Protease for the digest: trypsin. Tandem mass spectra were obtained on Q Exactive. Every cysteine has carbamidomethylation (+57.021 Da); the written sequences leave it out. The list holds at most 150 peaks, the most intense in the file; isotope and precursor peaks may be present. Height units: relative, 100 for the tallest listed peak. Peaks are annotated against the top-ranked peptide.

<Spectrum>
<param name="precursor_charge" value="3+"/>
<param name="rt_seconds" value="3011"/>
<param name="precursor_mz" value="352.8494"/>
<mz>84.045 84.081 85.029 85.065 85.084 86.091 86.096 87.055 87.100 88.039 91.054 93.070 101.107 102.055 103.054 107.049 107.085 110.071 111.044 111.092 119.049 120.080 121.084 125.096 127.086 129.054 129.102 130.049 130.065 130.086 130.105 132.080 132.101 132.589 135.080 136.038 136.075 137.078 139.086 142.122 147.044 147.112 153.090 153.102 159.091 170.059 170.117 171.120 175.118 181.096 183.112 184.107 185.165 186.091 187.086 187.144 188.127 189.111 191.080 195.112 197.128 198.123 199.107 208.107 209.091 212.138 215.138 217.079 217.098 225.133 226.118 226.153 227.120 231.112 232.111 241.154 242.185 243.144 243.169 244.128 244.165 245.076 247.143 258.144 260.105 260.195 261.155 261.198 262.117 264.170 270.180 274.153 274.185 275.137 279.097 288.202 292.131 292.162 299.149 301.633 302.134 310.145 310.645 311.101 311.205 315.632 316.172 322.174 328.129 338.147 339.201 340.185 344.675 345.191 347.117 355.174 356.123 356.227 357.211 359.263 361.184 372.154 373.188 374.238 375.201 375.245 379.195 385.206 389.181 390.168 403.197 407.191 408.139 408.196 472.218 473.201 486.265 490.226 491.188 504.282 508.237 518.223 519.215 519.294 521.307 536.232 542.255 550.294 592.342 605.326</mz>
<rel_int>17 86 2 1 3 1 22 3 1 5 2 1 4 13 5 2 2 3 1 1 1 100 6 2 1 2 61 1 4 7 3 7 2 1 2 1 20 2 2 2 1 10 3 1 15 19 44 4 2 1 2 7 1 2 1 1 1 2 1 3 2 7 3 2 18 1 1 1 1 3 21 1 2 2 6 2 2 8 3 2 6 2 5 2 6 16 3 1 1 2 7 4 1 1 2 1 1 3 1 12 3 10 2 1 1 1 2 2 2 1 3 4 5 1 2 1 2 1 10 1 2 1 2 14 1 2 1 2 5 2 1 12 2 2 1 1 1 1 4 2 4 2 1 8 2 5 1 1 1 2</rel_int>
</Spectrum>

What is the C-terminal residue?
L/I = leucine or isoleucine.

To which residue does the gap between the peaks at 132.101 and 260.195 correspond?
The gap is 128.094, which matches lysine (K), residue mass 128.095.

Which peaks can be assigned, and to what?
m/z 120.080: F immonium
m/z 84.081: K-NH3 immonium
m/z 86.096: L/I immonium
m/z 136.075: Y immonium
m/z 84.045: E-H2O immonium
m/z 260.195: y2
m/z 374.238: y3
m/z 102.055: E immonium
m/z 407.191: b3
m/z 357.211: y3-NH3
m/z 121.084: F immonium iso1
m/z 260.105: b4-NH3^2
m/z 88.039: D immonium
m/z 389.181: b3-H2O
m/z 536.232: b4
m/z 508.237: a4
m/z 101.107: a1
m/z 274.153: b2-H2O
m/z 292.162: b2
m/z 261.155: y4^2
m/z 85.084: K-NH3 immonium iso1
m/z 243.169: y2-NH3
m/z 87.055: N immonium
m/z 264.170: a2
m/z 518.223: b4-H2O
m/z 375.245: y3 iso1
m/z 390.168: b3-NH3
m/z 521.307: y4
m/z 132.101: y1
m/z 408.139: int. YDE
m/z 408.196: b3 iso1
m/z 242.185: y2-H2O
m/z 504.282: y4-NH3
m/z 137.078: Y immonium iso1
m/z 379.195: a3
m/z 87.100: L/I immonium iso1
m/z 356.227: y3-H2O
m/z 275.137: b2-NH3
m/z 261.198: y2 iso1

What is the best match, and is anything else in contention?
KYDEFNKL (near certain, 99%)

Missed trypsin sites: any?
2, located after K1 and K7.

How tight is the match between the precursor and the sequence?
Compared with the calculated m/z (352.8502), the error amounts to -2.3 ppm.